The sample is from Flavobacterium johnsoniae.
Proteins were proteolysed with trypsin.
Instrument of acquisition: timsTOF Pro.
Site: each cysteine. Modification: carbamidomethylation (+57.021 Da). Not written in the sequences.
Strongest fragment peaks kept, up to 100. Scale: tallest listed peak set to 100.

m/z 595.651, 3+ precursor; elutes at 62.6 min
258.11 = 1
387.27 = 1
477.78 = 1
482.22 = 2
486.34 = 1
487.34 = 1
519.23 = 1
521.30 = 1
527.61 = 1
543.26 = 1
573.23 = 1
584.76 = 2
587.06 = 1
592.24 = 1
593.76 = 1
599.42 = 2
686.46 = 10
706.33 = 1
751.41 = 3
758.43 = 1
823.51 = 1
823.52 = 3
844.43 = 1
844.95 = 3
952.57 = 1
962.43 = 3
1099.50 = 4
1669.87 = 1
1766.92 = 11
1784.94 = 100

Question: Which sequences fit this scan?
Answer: PGEGHNLQEHSIVLVR
Certainty: 99%

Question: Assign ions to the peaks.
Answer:
387.27 → y(3) +LVR
486.34 → y(4) +V
599.42 → y(5) +I
686.46 → y(6) +S
823.52 → y(7) +H
952.57 → y(8) +E
751.41 → y(13)^2
592.24 → b(6)
962.43 → b(9) +LQE
1099.50 → b(10) +H
593.76 → b(11)^2 +S
1669.87 → y(15)-18
584.76 → b(11)-18^2
1784.94 → precursor

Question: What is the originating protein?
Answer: Small ribosomal subunit protein uS12 (rpsL, A5FMY5), residues 68 to 83.

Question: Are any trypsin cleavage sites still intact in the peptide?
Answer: Zero.

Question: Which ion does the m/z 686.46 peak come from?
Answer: Peak m/z 686.46 -> y(6): the last 6 residues (SIVLVR), charge 1+.

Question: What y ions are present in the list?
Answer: y3, y4, y5, y6, y7, y8 and y13.